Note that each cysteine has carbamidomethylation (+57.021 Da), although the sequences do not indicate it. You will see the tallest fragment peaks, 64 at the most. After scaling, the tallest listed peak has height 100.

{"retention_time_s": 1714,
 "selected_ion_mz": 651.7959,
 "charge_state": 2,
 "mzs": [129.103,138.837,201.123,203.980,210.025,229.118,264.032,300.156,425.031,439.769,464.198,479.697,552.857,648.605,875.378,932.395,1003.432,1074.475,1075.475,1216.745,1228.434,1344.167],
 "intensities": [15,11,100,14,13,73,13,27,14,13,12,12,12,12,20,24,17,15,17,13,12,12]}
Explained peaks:
- y4, 464.198
- y8, 875.378
- y9, 932.395
- y10, 1003.432
- y11, 1074.475
- b2, 229.118
- b3, 300.156
- a2, 201.123
- y11 M+1, 1075.475
Candidate: DIAAGPNAEDDKS
Assignment confidence: 90%
Modified residues: none
Theoretical neutral mass: 1301.5735 Da
Bonds covered: 5 of 12
Precursor neutral mass: 1301.577 Da

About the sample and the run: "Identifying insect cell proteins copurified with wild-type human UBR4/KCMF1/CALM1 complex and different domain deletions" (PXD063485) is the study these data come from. Source organism: Trichoplusia ni. Enzyme: Asp-N. Mass spectrometer: Orbitrap Exploris 480. Fragmentation method: HCD.